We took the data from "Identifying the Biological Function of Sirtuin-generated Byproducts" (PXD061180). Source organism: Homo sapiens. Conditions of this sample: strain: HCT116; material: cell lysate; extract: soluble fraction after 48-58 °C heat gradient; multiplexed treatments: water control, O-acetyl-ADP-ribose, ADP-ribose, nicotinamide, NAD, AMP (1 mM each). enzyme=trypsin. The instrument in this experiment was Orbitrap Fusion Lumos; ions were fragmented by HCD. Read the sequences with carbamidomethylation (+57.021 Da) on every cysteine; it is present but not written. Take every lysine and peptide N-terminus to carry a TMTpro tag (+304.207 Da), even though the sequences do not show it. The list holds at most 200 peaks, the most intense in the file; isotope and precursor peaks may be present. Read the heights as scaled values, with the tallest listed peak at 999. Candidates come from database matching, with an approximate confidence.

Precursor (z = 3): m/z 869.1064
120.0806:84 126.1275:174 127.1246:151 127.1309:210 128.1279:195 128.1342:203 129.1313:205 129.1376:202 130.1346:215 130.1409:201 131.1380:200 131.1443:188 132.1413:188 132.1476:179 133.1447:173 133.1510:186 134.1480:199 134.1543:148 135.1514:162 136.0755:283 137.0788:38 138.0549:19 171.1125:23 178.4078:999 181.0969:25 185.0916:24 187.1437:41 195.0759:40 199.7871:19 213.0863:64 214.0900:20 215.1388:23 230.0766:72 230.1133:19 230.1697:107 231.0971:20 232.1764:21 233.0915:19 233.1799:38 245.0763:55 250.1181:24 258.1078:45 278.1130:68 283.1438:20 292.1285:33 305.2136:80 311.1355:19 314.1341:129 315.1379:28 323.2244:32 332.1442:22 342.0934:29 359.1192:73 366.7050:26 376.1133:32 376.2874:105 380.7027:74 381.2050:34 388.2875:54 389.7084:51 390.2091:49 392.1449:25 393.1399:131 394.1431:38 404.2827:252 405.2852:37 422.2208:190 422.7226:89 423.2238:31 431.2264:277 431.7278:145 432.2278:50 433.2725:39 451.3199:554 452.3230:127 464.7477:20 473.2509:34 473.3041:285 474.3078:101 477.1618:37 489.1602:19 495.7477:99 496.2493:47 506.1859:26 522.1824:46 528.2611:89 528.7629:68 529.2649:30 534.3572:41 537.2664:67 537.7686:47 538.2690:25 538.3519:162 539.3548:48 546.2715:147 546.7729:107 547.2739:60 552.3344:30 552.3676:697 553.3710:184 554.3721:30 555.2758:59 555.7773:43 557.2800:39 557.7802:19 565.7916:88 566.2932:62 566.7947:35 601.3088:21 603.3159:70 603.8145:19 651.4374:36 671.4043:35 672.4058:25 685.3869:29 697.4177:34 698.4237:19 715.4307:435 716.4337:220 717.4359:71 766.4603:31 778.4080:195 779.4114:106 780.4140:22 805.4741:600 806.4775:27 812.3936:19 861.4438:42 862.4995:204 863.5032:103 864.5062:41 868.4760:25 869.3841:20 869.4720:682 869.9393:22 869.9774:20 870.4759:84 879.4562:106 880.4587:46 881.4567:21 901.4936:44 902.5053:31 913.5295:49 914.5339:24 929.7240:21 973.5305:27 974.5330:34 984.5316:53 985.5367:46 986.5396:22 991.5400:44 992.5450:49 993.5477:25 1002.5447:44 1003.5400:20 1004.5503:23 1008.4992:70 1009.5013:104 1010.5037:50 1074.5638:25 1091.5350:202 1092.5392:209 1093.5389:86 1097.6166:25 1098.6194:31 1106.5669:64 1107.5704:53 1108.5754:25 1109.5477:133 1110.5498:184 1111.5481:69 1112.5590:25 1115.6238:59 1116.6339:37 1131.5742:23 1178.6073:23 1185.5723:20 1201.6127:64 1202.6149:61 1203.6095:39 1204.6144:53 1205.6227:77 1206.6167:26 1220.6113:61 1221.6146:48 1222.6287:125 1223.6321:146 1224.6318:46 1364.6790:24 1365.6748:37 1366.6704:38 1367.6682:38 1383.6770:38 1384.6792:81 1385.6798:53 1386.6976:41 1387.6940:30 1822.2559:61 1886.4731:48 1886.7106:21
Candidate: VCP[+15.9949]TTETIYNDEFYTK - medium
Peak labels:
120.0806 → immonium F
126.1275 → tag reporter
127.1246 → tag reporter
127.1309 → tag reporter
128.1279 → tag reporter
128.1342 → tag reporter
129.1313 → tag reporter
129.1376 → tag reporter
130.1346 → tag reporter
130.1409 → tag reporter
131.1380 → tag reporter
131.1443 → tag reporter
132.1413 → tag reporter
132.1476 → tag reporter
133.1447 → tag reporter
133.1510 → tag reporter
134.1480 → tag reporter
134.1543 → tag reporter
135.1514 → tag reporter
136.0755 → immonium Y
137.0788 → immonium Y iso1
305.2136 → tag ion
314.1341 → int. TTE-H2O
315.1379 → int. TTE-H2O iso1
332.1442 → int. TTE
359.1192 → int. NDE
376.2874 → a1
392.1449 → int. DEF
393.1399 → int. YND
394.1431 → int. YND iso1
404.2827 → b1
405.2852 → b1 iso1
451.3199 → y1
452.3230 → y1 iso1
506.1859 → int. NDEF
522.1824 → int. YNDE
534.3572 → y2-H2O
552.3676 → y2
553.3710 → y2 iso1
554.3721 → y2 iso2
697.4177 → y3-H2O
698.4237 → y3-H2O iso1
715.4307 → y3
716.4337 → y3 iso1
717.4359 → y3 iso2
778.4080 → b4
779.4114 → b4 iso1
780.4140 → b4 iso2
861.4438 → b5-H2O
862.4995 → y4
863.5032 → y4 iso1
864.5062 → y4 iso2
879.4562 → b5
880.4587 → b5 iso1
881.4567 → b5 iso2
973.5305 → y5-H2O
991.5400 → y5
992.5450 → y5 iso1
993.5477 → y5 iso2
1008.4992 → b6
1091.5350 → b7-H2O
1092.5392 → b7-H2O iso1
1093.5389 → b7-H2O iso2
1106.5669 → y6
1107.5704 → y6 iso1
1108.5754 → y6 iso2
1109.5477 → b7
1204.6144 → b8-H2O
1205.6227 → b8-H2O iso1
1206.6167 → b8-H2O iso2
1220.6113 → y7
1221.6146 → y7 iso1
1222.6287 → b8
1223.6321 → b8 iso1
1224.6318 → b8 iso2
1365.6748 → y8-H2O
1366.6704 → y8-H2O iso1
1367.6682 → y8-H2O iso2
1383.6770 → y8